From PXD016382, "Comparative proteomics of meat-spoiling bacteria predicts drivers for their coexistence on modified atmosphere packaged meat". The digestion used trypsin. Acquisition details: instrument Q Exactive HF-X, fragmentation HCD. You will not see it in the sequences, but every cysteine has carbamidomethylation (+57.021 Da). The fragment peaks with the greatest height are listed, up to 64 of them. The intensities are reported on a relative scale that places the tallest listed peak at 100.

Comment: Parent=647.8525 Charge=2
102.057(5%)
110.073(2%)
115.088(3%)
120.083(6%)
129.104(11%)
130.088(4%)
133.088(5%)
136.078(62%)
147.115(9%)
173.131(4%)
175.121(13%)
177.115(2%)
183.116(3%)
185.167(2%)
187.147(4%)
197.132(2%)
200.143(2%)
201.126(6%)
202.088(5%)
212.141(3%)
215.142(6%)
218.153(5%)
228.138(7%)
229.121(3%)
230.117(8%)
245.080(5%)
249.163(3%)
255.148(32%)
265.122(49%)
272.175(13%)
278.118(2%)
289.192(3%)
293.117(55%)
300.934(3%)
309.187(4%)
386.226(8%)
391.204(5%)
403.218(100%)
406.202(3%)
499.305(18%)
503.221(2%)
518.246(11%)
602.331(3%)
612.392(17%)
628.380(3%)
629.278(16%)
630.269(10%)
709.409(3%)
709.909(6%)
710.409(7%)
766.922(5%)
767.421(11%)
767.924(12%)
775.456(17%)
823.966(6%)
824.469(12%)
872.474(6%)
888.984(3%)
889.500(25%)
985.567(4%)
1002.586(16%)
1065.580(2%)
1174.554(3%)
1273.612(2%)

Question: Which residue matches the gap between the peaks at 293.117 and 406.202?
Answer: Difference 113.085, in line with leucine or isoleucine (L/I) (residue mass 113.084).

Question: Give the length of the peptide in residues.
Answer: 10 residues long.

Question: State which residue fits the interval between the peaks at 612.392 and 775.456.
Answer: The separation is 163.064, consistent with tyrosine (Y) at residue mass 163.063.

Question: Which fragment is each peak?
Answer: 230.117 -> y2 +PN; 499.305 -> y4 +IR; 612.392 -> y5 +I; 775.456 -> y6 +Y; 889.500 -> y7 +N; 1002.586 -> y8 +I; 293.117 -> b2 +YE; 406.202 -> b3 +I; 1065.580 -> b8; 872.474 -> y7-17; 985.567 -> y8-17; 503.221 -> b4-17; 265.122 -> a2; 200.143 -> int. IN-28; 228.138 -> int. IN; 278.118 -> int. NY; 391.204 -> int. INY; 102.057 -> Imm-E; 136.078 -> Imm-Y

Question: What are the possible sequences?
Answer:
- YEINYIIRPN | 0.99

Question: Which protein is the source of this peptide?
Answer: Small ribosomal subunit protein bS6 (rpsF, A0AAW9K7K6, Carnobacterium maltaromaticum), residues 7 to 16.

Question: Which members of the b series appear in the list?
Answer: b2, b3 and b8.

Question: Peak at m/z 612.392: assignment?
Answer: The identity of the m/z 612.392 peak is y5: the last 5 residues (IIRPN), charge 1+.

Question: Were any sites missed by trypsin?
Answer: It has none.